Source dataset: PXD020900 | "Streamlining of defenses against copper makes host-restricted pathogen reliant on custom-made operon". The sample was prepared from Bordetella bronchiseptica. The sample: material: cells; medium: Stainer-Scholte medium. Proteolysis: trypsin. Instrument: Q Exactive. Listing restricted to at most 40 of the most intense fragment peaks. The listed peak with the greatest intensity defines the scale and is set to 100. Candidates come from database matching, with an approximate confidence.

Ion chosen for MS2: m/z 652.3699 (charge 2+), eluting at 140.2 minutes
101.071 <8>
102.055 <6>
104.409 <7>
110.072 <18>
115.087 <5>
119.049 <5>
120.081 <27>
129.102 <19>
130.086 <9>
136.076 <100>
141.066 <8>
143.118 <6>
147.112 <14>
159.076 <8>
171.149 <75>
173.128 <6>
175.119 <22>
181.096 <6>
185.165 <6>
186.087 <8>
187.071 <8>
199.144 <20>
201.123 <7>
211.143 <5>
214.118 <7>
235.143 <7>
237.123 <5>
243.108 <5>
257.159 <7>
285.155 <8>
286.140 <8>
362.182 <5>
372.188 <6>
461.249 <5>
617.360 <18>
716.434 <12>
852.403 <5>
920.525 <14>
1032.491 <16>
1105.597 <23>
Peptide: VVGGAGFVGSNLVK
Probability: 0.90
Elemental formula: C59H98N16O17
Precursor mass error: -3.3 ppm
Cleavages seen: 5 of 13
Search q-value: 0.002
Source protein: 3-beta hydroxysteroid dehydrogenase/isomerase family protein (L490_4997, A0ABR4RFC8)
Protein positions: 13-26
Organism: Bordetella bronchiseptica
Precursor neutral mass: 1302.725 Da
Residues the ladder does not order: G3-A5, G6-F7, G9-V13
Assigned peaks: 120.081 (F immonium), 129.102 (y1-H2O), 130.086 (y1-NH3), 147.112 (y1), 171.149 (a2), 186.087 (internal GGA), 199.144 (b2), 214.118 (internal VGG), 243.108 (internal GGAG), 285.155 (internal VGGA), 372.188 (internal GSNL), 617.360 (y6), 716.434 (y7), 920.525 (y9), 1105.597 (y12)